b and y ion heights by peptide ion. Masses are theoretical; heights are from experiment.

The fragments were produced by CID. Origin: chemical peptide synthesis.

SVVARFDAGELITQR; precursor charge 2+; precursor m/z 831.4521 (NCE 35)
286.176: 4 b3
303.178: 2 y2
357.213: 2 b4
388.208: 1 b7++
404.225: 7 y3
444.251: 1 y8++
501.764: 4 y9++
513.314: 10 b5
517.309: 4 y4
573.301: 3 b11++
575.299: 2 y10++
629.843: 2 b12++
630.393: 27 y5
653.349: 4 y11++
660.383: 3 b6
680.367: 1 b13++
688.868: 7 y12++
738.402: 7 y13++
744.396: 1 b14++
759.436: 5 y6
775.410: 100 b7
816.457: 20 y7
846.447: 6 b8
887.495: 100 y8
903.468: 3 b9
1002.521: 12 y9
1032.511: 36 b10
1145.595: 11 b11
1149.590: 25 y10
1258.679: 18 b12
1305.691: 1 y11
1359.727: 9 b13
1487.785: 12 b14

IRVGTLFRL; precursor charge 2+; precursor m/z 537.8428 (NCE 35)
270.192: 3 b2
472.295: 8 b8++
481.301: 100 y8++
640.414: 4 b6
706.425: 4 y6
787.482: 4 b7
805.493: 10 y7

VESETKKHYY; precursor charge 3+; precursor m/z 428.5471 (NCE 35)
182.081: 3 y1
229.118: 16 b2
345.145: 6 y2
420.224: 14 y6++
445.193: 1 b4
470.248: 3 b8++
482.203: 3 y3
484.745: 1 y7++
528.261: 100 y8++
551.780: 13 b9++
592.783: 66 y9++
610.298: 1 y4

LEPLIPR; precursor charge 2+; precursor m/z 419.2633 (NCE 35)
243.134: 24 b2
272.172: 2 y2
298.200: 100 y5++
385.256: 2 y3
595.393: 42 y5

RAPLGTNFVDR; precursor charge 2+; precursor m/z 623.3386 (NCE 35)
175.119: 5 y1
228.146: 5 b2
290.146: 2 y2
389.214: 2 y3
429.235: 7 b8++
438.282: 5 b4
495.304: 4 b5
509.769: 8 y9++
536.283: 6 y4
545.288: 2 y10++
596.352: 7 b6
650.326: 4 y5
710.394: 16 b7
751.373: 2 y6
808.395: 13 y7
857.463: 15 b8
921.479: 5 y8
956.531: 16 b9
1018.532: 45 y9
1071.558: 100 b10
1089.569: 34 y10

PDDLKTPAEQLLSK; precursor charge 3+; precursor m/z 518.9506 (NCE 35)
213.087: 12 b2
230.660: 1 y4++
234.145: 11 y2
285.150: 1 b5++
328.114: 24 b3
335.674: 9 b6++
347.229: 6 y3
384.200: 2 b7++
394.729: 2 y7++
419.719: 4 b8++
441.198: 25 b4
443.256: 100 y8++
460.313: 10 y4
493.779: 27 y9++
548.269: 10 b10++
557.827: 16 y10++
569.293: 35 b5
588.372: 13 y5
604.812: 7 b11++
614.369: 16 y11++
661.354: 3 b12++
670.341: 19 b6
671.882: 87 y12++
704.870: 3 b13++
717.414: 23 y6
729.396: 99 y13++
767.393: 1 b7
788.451: 14 y7
838.430: 2 b8
885.504: 43 y8
967.473: 1 b9
986.552: 11 y9
1095.532: 1 b10

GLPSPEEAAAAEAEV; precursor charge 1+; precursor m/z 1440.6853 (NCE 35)
710.336: 3 b7
731.357: 2 y8
781.373: 8 b8
852.410: 15 b9
923.447: 20 b10
989.442: 1 y10
994.484: 29 b11
1086.495: 19 y11
1123.527: 47 b12
1194.564: 40 b13
1270.580: 100 y13
1323.606: 85 b14

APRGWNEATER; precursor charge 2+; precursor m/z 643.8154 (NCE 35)
304.162: 5 y2
325.198: 13 b3
382.220: 3 b4
405.209: 8 y3
406.196: 5 b7++
441.714: 5 b8++
476.246: 84 y4
556.760: 5 b10++
559.771: 92 y9++
568.299: 8 b5
605.289: 24 y5
608.297: 18 y10++
682.342: 16 b6
719.332: 18 y6
811.385: 84 b7
882.422: 32 b8
905.411: 16 y7
962.433: 100 y8
983.469: 18 b9
1112.512: 74 b10

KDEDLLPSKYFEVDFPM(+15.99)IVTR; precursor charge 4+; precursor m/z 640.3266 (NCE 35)
244.663: 3 y4++
276.167: 4 y2
357.687: 5 b6++
366.707: 83 y6++
375.235: 12 y3
440.241: 15 y7++
488.319: 18 y4
489.245: 5 b12+++
497.755: 3 y8++
547.289: 2 y9++
560.610: 4 b14+++
583.296: 2 y14+++
595.309: 2 b10++
601.283: 9 b5
609.633: 8 b15+++
611.810: 2 y10++
615.647: 9 y15+++
635.354: 2 y5
668.843: 2 b11++
685.345: 3 y11++
691.036: 11 y17+++
714.367: 21 b6
729.378: 6 y18+++
732.407: 43 y6
733.364: 28 b12++
761.713: 9 b19+++
782.898: 10 b13++
795.396: 4 b20+++
840.412: 98 b14++
879.476: 3 y7
913.946: 100 b15++
922.966: 13 y15++
994.503: 3 y8
1036.050: 11 y17++
1092.532: 2 b18++
1093.571: 2 y9

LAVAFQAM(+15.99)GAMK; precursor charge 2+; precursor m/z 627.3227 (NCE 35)
185.128: 8 b2
278.153: 16 y2
284.197: 22 b3
312.646: 2 y6++
349.190: 5 y3
355.234: 21 b4
406.212: 21 y4
450.209: 10 y8++
485.728: 5 y9++
502.302: 22 b5
535.262: 99 y10++
553.247: 25 y5
570.781: 15 y11++
701.398: 14 b7
752.343: 59 y7
848.433: 18 b8
899.411: 100 y8
905.455: 5 b9
970.448: 74 y9
976.492: 28 b10
1069.517: 18 y10
1107.533: 32 b11
1140.554: 1 y11

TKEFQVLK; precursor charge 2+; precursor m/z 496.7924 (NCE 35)
147.113: 3 y1
230.150: 17 b2
260.197: 5 y2
359.193: 17 b3
367.198: 2 b6++
423.740: 2 b7++
446.269: 20 y7++
487.324: 47 y4
506.261: 2 b4
634.320: 31 b5
733.388: 7 b6
763.435: 100 y6
846.472: 16 b7